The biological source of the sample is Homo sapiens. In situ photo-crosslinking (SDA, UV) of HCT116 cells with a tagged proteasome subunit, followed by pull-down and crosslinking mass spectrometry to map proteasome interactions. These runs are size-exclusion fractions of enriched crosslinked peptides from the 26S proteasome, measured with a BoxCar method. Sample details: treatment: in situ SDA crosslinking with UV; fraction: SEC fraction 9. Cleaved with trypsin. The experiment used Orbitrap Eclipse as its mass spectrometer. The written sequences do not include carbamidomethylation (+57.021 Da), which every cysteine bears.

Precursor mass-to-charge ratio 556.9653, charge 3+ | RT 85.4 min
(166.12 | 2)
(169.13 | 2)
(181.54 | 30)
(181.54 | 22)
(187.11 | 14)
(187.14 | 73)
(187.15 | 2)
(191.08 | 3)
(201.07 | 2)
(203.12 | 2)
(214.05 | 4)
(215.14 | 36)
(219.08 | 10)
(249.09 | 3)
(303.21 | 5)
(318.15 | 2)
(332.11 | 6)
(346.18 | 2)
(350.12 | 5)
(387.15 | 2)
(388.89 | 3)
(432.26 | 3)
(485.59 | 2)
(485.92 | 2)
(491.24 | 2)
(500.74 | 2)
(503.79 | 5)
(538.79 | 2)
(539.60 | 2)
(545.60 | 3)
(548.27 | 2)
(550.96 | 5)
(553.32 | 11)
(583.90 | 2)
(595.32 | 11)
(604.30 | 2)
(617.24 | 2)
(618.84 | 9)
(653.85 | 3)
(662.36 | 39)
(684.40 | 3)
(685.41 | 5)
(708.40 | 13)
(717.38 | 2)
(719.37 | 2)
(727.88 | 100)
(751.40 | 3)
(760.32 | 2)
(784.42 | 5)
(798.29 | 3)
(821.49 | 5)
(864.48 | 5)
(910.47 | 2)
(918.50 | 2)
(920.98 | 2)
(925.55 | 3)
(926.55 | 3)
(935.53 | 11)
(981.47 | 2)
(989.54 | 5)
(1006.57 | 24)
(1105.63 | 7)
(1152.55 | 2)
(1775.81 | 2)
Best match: TLMSMVANLLYEKR
Conf.: 99%
Other contenders: none
Precursor error: +0.1 ppm; Explained intensity: 74%; Bonds covered: 12 of 13; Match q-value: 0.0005; Organism: Homo sapiens; Precursor neutral mass: 1667.874 Da; Termini: one end was not made by the enzyme
Assignments: 727.88 y12 2+; 187.14 a2; 662.36 y11 2+; 215.14 b2; 1006.57 y8; 708.40 y5; 595.32 y4; 553.32 y9 2+; 935.53 y7; 219.08 MS internal; 618.84 y10 2+; 1105.63 y9; 332.11 MSM-H2O internal; 784.42 y13 2+; 503.79 y8 2+; 821.49 y6; 350.12 MSM internal; 303.21 y2; 989.54 y8-NH3; 550.96 p-H2O 3+; 432.26 y3; 191.08 MS-CO internal; 485.92 y12 3+ iso1; 318.15 SMV internal; 346.18 b3; 485.59 y12 3+; 719.37 y12-NH3 2+; 201.07 MS-H2O internal; 918.50 y7-NH3